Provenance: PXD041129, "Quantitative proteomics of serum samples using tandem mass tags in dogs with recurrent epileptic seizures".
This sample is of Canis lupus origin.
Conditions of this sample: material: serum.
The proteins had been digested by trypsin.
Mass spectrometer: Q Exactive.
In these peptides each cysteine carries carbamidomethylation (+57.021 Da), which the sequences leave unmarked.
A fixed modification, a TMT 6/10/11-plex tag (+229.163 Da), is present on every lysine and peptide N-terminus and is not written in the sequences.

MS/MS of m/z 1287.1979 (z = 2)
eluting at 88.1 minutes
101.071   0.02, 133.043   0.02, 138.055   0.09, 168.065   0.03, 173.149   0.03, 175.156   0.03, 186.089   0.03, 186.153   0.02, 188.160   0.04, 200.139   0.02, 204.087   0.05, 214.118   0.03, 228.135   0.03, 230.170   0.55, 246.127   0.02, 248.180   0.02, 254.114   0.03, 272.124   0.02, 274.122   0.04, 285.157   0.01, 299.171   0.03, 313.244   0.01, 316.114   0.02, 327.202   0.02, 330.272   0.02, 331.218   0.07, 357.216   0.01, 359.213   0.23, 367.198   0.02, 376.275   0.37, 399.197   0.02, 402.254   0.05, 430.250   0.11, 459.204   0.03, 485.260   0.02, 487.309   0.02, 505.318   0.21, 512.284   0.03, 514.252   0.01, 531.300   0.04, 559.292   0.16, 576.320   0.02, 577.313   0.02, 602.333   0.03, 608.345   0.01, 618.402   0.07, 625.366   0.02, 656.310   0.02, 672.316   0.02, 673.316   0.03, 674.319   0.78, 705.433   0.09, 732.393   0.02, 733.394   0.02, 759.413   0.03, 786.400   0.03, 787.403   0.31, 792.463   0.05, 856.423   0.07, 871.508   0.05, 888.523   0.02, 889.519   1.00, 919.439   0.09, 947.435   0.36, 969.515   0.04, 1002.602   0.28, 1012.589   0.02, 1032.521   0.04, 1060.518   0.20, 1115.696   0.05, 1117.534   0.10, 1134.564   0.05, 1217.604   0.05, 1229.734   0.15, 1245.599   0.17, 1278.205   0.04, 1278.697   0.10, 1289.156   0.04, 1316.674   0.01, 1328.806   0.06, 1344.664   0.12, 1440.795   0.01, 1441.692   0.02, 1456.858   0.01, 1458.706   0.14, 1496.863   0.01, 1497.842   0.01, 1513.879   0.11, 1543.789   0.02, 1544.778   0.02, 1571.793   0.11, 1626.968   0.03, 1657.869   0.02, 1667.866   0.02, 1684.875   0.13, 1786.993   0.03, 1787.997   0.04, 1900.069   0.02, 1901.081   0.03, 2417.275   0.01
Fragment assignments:
y1 376.28
y2 505.32
y3 618.40
y4 705.43
y5 792.46
y6 889.52
y7 1002.60
y8 1115.70
y9 1229.73
y10 1328.81
y11 1456.86
y12 1513.88
y13 1626.97
y14 1786.99
y15 1900.07
b1 359.21
b2 430.25
b3 559.29
b4 674.32
b5 787.40
b6 947.44
b7 1060.52
b8 1117.53
b9 1245.60
b10 1344.66
b11 1458.71
b12 1571.79
b13 1684.88
y2-H2O 487.31
y6-H2O 871.51
y12-NH3 1496.86
b4-H2O 656.31
b11-NH3 1441.69
a1 331.22
a2 402.25
a3 531.30
a5 759.41
a6 919.44
a7 1032.52
a9 1217.60
a10 1316.67
a12 1543.79
internal GQ 186.09
internal QV-CO 200.14
internal VN 214.12
internal QV 228.14
internal IC-CO 246.13
internal PSS-H2O 254.11
internal PSS 272.12
internal IC 274.12
internal GQV 285.16
internal IGQ 299.17
internal AED 316.11
internal VNI 327.20
internal GQVN 399.20
internal CIGQ 459.20
internal PSSIE 514.25
Imm-Q 101.07
Imm-C(cam) 133.04
tag ion 230.17
y14 13C 1788.00
y15 13C 1901.08
Match: EAEDICIGQVNILPSSIEK - confident
Modifications: only the fixed ones
Calculated mass: 2572.3824 Da
Mass error: -0.4 ppm
Share of listed intensity explained: 86%
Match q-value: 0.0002
Protein: Complement C3 (C3, A0A8C0NYP3)
Protein positions: 1203-1221
Measured neutral mass: 2572.381 Da